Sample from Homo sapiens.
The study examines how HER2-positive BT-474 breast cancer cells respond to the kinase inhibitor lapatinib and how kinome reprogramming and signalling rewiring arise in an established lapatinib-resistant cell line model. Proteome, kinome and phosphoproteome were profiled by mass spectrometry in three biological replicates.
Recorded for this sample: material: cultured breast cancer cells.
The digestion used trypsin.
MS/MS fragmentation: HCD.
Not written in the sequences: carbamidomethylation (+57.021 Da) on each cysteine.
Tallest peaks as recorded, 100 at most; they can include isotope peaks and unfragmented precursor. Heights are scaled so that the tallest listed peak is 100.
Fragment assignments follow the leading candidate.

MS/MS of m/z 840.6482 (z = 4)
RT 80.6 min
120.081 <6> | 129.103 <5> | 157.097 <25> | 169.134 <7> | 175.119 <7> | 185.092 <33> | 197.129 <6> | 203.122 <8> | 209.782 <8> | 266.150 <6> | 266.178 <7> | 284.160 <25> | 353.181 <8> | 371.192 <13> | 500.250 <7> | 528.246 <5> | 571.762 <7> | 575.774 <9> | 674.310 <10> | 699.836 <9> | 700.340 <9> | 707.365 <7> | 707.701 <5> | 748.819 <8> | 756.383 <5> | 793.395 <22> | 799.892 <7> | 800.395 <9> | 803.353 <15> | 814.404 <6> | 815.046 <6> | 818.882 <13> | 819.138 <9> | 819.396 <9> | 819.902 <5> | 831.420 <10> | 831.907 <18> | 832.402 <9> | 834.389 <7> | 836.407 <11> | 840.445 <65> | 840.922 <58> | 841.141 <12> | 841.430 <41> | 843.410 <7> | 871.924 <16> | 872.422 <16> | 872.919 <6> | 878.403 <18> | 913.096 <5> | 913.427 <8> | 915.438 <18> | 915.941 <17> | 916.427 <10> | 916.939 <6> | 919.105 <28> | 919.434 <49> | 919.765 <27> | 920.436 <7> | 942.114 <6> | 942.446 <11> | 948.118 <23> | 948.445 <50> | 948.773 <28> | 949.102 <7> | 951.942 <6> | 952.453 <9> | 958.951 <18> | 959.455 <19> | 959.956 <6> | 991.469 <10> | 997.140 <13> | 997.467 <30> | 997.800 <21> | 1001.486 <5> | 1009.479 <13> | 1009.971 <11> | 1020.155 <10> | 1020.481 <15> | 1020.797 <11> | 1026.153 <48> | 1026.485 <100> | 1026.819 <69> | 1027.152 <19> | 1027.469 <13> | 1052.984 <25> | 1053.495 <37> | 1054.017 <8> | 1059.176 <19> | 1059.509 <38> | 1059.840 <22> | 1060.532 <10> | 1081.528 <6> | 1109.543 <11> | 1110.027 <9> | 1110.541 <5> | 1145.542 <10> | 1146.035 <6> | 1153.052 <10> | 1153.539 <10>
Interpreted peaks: y1 +R (175.119) | y8 (1053.495) | y9++ +P (575.774) | y11++ +FT (699.836) | y12++ +I (756.383) | y13++ +S (799.892) | y14++ +S (843.410) | y15++ +G (871.924) | y16++ +S (915.438) | y17++ +S (958.951) | y18++ +T (1009.479) | y19++ +S (1052.984) | y20++ +L (1109.543) | y21++ +S (1153.052) | y25+++ (919.105) | y26+++ +S (948.118) | y27+++ +F (997.140) | y28+++ +S (1026.153) | y29+++ +V (1059.176) | b2 +SP (185.092) | b3 +V (284.160) | b4 +S (371.192) | b10++ (528.246) | b11++ +S (571.762) | y14-H2O++ (834.389) | b3-H2O (266.150) | b4-H2O (353.181) | b5-H2O (500.250) | a2 (157.097) | precursor-NH3++++ (836.407) | internal PV-CO (169.134) | internal PV (197.129) | Imm-F (120.081) | y11++ iso1 (700.340) | y13++ iso1 (800.395) | y15++ iso1 (872.422) | y15++ iso2 (872.919) | y16++ iso1 (915.941) | y25+++ iso1 (919.434) | y25+++ iso2 (919.765) | y26+++ iso1 (948.445) | y26+++ iso2 (948.773) | y26+++ iso3 (949.102) | y17++ iso1 (959.455) | y17++ iso2 (959.956) | y27+++ iso1 (997.467) | y27+++ iso2 (997.800) | y28+++ iso1 (1026.485) | y28+++ iso2 (1026.819) | y28+++ iso3 (1027.152) | y29+++ iso1 (1059.509) | y29+++ iso2 (1059.840)
Interpretation: SPVSFSPTDHSLSTSSGSSIFTPEYDDSRIR
P(correct): 0.99
Other possibilities: none close
Chemical formula: C144H219N39O54
Monoisotopic mass: 3358.5590 Da
Mass error: +1.4 ppm
Intensity explained: 64%
Source protein: Mitogen-activated protein kinase kinase kinase 2 (MAP3K2, Q9Y2U5)
Protein positions: 297-327
Observed mass: 3358.564 Da
Order not fixed by the main ion series: S1-P2, P7-H10, F21-T22, E24-I30